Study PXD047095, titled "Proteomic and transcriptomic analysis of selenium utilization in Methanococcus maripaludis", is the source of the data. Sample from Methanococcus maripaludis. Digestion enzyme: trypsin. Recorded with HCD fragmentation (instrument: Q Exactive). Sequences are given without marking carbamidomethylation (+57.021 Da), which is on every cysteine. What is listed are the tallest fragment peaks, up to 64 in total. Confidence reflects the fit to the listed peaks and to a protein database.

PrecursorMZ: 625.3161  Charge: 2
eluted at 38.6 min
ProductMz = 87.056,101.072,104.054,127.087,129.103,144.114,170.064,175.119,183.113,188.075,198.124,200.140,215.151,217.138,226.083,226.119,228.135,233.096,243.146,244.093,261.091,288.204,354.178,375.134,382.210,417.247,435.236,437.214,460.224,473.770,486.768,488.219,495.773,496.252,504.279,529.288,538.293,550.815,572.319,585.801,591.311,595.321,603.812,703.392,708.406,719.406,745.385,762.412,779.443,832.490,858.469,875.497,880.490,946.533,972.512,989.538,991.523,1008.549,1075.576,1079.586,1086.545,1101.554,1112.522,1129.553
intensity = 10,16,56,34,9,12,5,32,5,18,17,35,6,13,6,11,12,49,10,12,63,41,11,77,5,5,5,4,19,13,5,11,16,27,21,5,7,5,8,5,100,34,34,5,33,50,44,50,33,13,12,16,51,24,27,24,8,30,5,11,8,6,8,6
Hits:
#1 MENIK(carb)SSEIR - probable
Mods: carbamylation on K5
Molecular formula: C50H88N16O19S
Monoisotopic mass: 1248.6132 Da
Mass error: +3.5 ppm
Matched intensity: 54%
Fragment ions:
175.119: y1
288.204: y2
417.247: y3
504.279: y4
591.311: y5
762.412: y6
875.497: y7
989.538: y8
261.091: b2
375.134: b3
488.219: b4
745.385: y6-NH3
858.469: y7-NH3
972.512: y8-NH3
1101.554: y9-NH3
233.096: a2
460.224: a4
200.140: int(NI-CO)
226.083: int(EN-H2O)
228.135: int(NI)
244.093: int(EN)
87.056: Imm-N
104.054: Imm-M